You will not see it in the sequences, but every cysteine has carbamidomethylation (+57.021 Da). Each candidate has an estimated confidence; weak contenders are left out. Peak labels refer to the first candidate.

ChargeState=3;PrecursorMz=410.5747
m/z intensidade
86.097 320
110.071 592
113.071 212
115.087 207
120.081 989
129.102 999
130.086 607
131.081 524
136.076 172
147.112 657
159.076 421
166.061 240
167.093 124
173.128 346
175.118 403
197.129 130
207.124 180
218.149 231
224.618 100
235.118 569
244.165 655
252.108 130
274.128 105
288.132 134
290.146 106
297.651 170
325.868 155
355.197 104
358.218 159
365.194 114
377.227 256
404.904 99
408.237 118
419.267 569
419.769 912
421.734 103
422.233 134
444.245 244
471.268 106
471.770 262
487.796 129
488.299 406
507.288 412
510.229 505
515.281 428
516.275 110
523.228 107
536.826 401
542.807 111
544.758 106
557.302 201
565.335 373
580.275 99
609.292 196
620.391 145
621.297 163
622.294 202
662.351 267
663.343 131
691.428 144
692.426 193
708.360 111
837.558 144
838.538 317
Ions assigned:
147.112 → y1 +K
218.149 → y2 +A
244.165 → y5 2+ +VVA
419.267 → y8 2+ +PRP
487.796 → y9 2+ +H
159.076 → b2 +TG
421.734 → b8 2+
471.268 → b9 2+ +V
129.102 → y1-H2O
130.086 → y1-NH3
131.081 → a2
110.071 → imm. H
Hits:
- TGPHPRPVVAAK (0.99)
Mods: none; Elemental formula: C55H92N18O14; Taxon: Amycolatopsis mediterranei; Precursor neutral mass: 1228.702 Da

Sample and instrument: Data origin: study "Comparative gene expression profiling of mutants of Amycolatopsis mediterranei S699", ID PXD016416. Sample source (organism): Amycolatopsis mediterranei S699. Experimental condition: material: cells. The protease used was trypsin. Instrument for these spectra: Q Exactive.